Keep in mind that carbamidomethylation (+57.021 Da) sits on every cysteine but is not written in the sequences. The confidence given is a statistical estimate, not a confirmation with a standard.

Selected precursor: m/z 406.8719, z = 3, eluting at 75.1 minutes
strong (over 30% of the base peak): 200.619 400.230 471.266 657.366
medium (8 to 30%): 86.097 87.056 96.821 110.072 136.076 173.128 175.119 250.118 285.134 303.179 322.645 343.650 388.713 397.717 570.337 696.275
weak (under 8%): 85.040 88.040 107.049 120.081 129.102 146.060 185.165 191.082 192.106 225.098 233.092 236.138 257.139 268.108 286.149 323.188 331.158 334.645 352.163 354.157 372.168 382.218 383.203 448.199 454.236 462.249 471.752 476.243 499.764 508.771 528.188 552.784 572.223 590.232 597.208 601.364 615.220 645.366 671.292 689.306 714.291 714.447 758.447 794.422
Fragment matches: 87.056 -> a1, 110.072 -> H immonium, 120.081 -> F immonium, 136.076 -> Y immonium, 175.119 -> y1, 192.106 -> y3-NH3++, 200.619 -> y3++, 225.098 -> int(HS), 236.138 -> y4++, 250.118 -> a2, 257.139 -> int(FH-CO), 285.134 -> int(FH), 286.149 -> y2-NH3, 303.179 -> y2, 354.157 -> int(FHS-H2O), 372.168 -> int(FHS), 382.218 -> y3-H2O, 383.203 -> y3-NH3, 388.713 -> y7-H2O++, 397.717 -> y7++, 400.230 -> y3, 448.199 -> int(YFH), 454.236 -> y4-NH3, 462.249 -> y8-H2O++, 471.266 -> y4, 552.784 -> y9++, 570.337 -> y5, 657.366 -> y6, 794.422 -> y7
Rank 1: NYFHSVAPQR, near certain, 99%
Mods: none
Chemical formula: C55H79N17O15
Monoisotopic mass: 1217.5942 Da
Mass error: -0.2 ppm
Intensity explained: 66%
Residues the ladder does not order: Y2-F3

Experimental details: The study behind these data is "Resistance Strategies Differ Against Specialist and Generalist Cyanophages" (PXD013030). The sample: organism: Synechococcus; treatment: uninfected. The digestion used trypsin. Instrument: Q Exactive (fragmentation by HCD).